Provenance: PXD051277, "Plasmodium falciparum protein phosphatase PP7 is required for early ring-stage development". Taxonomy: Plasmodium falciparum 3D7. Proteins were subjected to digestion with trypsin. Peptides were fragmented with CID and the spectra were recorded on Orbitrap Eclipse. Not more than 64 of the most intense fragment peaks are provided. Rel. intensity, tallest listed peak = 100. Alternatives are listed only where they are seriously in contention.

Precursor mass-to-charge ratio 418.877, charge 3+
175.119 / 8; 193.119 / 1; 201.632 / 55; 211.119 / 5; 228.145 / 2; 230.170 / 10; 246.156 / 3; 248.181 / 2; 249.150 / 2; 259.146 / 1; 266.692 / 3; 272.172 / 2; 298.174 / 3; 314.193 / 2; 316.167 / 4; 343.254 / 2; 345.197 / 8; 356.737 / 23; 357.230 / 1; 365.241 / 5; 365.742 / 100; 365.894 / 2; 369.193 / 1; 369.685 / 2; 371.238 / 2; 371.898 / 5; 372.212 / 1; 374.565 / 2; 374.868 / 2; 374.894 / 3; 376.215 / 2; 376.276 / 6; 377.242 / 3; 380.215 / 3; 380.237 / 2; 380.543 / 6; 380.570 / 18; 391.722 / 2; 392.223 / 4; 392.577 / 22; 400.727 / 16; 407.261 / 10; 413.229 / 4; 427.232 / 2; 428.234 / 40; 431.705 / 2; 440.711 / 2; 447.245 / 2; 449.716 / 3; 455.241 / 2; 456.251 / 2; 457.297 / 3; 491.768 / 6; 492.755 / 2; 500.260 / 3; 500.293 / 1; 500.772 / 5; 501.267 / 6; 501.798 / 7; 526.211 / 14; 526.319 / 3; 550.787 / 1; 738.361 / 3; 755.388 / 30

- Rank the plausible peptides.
  (+229.16)-LNS(+79.97)NDARR (prob. 0.99)

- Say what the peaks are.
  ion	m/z
y1 +R	175.119
y3²⁺ +AR	201.632
y4²⁺ +D	259.146
y5²⁺ +N	316.167
b1 +(+229.16)-L	343.254
b2 +N	457.297
y2-NH3	314.193
y3-NH3²⁺	193.119
y4-NH3	500.260
b3-H3PO4	526.319
b5-H3PO4	755.388
b7-H3PO4²⁺	491.768
whole tag	230.170